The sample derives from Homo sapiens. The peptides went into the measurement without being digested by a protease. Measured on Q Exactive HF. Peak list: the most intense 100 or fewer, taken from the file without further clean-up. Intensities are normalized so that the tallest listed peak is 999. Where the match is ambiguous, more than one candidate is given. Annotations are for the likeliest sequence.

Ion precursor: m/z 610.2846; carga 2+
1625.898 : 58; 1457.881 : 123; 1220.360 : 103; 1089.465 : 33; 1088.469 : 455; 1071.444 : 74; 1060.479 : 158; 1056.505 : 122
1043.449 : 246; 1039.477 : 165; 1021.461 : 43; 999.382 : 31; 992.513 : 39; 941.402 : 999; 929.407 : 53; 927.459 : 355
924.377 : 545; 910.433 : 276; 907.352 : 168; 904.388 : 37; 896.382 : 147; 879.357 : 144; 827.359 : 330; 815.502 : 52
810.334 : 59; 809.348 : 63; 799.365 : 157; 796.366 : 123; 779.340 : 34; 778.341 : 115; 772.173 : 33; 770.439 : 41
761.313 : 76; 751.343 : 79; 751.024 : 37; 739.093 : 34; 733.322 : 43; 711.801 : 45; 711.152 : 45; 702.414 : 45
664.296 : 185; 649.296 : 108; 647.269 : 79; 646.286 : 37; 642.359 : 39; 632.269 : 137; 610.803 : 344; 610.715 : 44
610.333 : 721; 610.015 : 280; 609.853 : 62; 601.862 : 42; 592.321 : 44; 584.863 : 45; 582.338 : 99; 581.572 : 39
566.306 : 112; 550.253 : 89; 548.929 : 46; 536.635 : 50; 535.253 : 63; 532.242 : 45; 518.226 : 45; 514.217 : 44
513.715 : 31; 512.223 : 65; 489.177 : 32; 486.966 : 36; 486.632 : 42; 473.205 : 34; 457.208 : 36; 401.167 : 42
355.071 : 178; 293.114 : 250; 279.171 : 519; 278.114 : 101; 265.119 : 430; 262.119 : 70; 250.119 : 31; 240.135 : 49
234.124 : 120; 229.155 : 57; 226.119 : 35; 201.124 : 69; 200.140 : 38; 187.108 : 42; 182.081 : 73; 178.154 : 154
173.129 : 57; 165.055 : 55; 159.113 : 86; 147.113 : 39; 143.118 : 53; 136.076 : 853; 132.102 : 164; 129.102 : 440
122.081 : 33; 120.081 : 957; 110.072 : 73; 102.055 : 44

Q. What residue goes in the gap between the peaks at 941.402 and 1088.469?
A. Spacing 147.067 -> phenylalanine (F), residue mass 147.068.

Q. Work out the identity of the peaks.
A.
imm. E	102.055
imm. F	120.081
y(1)	132.102
imm. Y	136.076
internal NF-CO	234.124
internal NY-CO	250.119
internal NF	262.119
a(2)	265.119
internal NY	278.114
y(2)	279.171
b(2)	293.114
b(4)-H2O	532.242
internal KENY	535.253
b(4)	550.253
b(5)-H2O	646.286
b(5)-NH3	647.269
b(5)	664.296
y(6)	799.365
b(6)-H2O	809.348
b(6)-NH3	810.334
b(6)	827.359
y(7)-NH3	910.433
b(7)-NH3	924.377
y(7)	927.459
b(7)	941.402
y(8)-NH3	1039.477
y(8)	1056.505
a(8)	1060.479
b(8)-NH3	1071.444
b(8)	1088.469
b(8) isotope	1089.465

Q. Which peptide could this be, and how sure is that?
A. YEKENYNFL
Match probability: 99%

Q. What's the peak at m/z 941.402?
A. At m/z 941.402 the ion is b(7), which denotes the first 7 residues (YEKENYN), charge 1+.

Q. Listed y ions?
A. y1, y2, y6, y7 and y8.